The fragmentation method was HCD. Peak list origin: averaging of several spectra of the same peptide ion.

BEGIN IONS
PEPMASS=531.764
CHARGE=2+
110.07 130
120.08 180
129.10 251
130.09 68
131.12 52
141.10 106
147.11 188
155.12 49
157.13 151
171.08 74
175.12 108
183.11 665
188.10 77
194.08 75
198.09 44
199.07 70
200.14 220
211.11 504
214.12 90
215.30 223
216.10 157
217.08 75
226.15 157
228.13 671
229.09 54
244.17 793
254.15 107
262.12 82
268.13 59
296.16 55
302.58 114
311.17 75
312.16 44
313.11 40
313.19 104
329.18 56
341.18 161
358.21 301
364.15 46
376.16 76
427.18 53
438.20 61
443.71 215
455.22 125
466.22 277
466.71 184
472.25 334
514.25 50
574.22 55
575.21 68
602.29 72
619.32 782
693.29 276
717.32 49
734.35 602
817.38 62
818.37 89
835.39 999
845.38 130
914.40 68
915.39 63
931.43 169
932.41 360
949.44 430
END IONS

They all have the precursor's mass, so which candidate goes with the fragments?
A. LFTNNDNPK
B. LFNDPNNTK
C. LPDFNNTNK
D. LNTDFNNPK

Choice D, LNTDFNNPK. The number of matched b and y ions is 4 for A, 2 for B, 2 for C and 10 for D.

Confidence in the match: 0.99
Peak assignments:
- y7, 835.39
- y2, 244.17
- y5, 619.32
- b2, 228.13
- y6, 734.35
- b2-NH3, 211.11
- y8, 949.44
- y8-NH3, 932.41
- y4, 472.25
- y3, 358.21
- y8-H2O++, 466.22
- y1-H2O, 129.10
- a2, 200.14
- y1, 147.11
- y8-NH3++, 466.71
- immonium F, 120.08
- y8-H2O, 931.43
- y3-NH3, 341.18
- y2-H2O, 226.15
- int NT, 216.10
- y4-NH3, 455.22
- y7-NH3, 818.37
- int FN, 262.12
- int NT-CO, 188.10
- int FNN, 376.16
- int TD, 217.08
- b3-H2O, 311.17
- y5-NH3, 602.29
- int TD-H2O, 199.07
- y1-NH3, 130.09
- y7-H2O, 817.38
- b3, 329.18
- int NN, 229.09
- b4-NH3, 427.18
- y6-NH3, 717.32
- int TDF, 364.15
- b3-NH3, 312.16
- int NT-H2O, 198.09